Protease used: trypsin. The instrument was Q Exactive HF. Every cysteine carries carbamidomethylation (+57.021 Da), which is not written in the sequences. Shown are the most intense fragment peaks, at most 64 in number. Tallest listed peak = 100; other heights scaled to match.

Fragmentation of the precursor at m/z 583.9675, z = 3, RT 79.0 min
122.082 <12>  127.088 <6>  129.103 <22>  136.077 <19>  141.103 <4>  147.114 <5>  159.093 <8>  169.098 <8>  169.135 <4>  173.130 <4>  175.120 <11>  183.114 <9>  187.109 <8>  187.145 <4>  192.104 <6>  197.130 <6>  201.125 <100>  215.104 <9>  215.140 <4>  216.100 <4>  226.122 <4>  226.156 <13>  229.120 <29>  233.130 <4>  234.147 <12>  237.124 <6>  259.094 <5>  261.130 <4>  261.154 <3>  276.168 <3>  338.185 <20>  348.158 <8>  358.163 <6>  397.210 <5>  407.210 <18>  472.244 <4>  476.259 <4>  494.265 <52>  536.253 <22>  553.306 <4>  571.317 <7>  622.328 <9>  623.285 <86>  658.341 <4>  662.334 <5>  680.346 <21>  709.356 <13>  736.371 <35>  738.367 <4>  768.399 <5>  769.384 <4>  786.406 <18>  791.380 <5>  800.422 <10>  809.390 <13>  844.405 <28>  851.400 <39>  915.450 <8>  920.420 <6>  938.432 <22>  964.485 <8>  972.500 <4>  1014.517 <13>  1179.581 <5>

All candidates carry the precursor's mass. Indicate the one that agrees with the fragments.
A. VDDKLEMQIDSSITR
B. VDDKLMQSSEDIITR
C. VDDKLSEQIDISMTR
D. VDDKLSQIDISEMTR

Answer: D, VDDKLSQIDISEMTR. The matched b and y ions number 6 for A, 6 for B, 9 for C and 15 for D.

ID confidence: near certain
Marked peaks:
623.285,y5+
851.400,y7+
736.371,y6+
536.253,y4+
407.210,y3+
786.406,b7+
1014.517,b9+
175.120,y1+
215.104,b2+
187.109,a2+
964.485,y8+
571.317,b5+
1179.581,y10+
768.399,y13++
769.384,b7-NH3+
658.341,b6+
553.306,b5-H2O+
472.244,internal DDKL
276.168,y2+